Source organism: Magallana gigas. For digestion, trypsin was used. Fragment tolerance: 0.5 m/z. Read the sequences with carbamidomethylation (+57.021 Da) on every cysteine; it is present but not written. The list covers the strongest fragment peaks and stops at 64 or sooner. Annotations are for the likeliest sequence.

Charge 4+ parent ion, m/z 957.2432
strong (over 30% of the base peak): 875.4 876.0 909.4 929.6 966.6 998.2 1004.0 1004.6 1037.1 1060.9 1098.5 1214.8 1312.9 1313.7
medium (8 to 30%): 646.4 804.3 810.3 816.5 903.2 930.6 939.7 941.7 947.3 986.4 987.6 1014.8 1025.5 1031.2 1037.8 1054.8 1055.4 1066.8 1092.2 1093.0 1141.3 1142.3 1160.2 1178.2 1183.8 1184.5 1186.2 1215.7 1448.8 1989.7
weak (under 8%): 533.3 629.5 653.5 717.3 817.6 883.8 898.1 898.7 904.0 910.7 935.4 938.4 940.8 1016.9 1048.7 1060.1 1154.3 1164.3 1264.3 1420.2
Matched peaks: 1186.2 y19 2+, 1214.8 y20 2+, 810.3 y20 3+, 1264.3 y21 2+, 1312.9 y22 2+, 875.4 y22 3+, 909.4 y23 3+, 1420.2 y24 2+, 947.3 y24 3+, 1448.8 y25 2+, 966.6 y25 3+, 1004.0 y26 3+, 1037.1 y27 3+, 1060.9 y28 3+, 1098.5 y29 3+, 1141.3 y30 3+, 1160.2 y31 3+, 533.3 b5, 646.4 b6, 717.3 b7, 816.5 b8, 929.6 b9, 986.4 b10, 804.3 y20-H2O 3+, 629.5 b6-NH3, 1184.5 b12-NH3, 1183.8 y32 3+ or b12-H2O, 817.6 b8 M+1, 930.6 b9 M+1
Peptide matches:
* IYAGQIAVLGNTPVGPIIQEMKEQEQEHLETFNK isolated at M+1: 85%
* something else: 15%
Modified residues: none
Calculated mass: 3823.9455 Da
Share of listed intensity explained: 59%
Bond coverage: 13 of 33
Order not fixed by the main ion series: I1-A3, P16-K34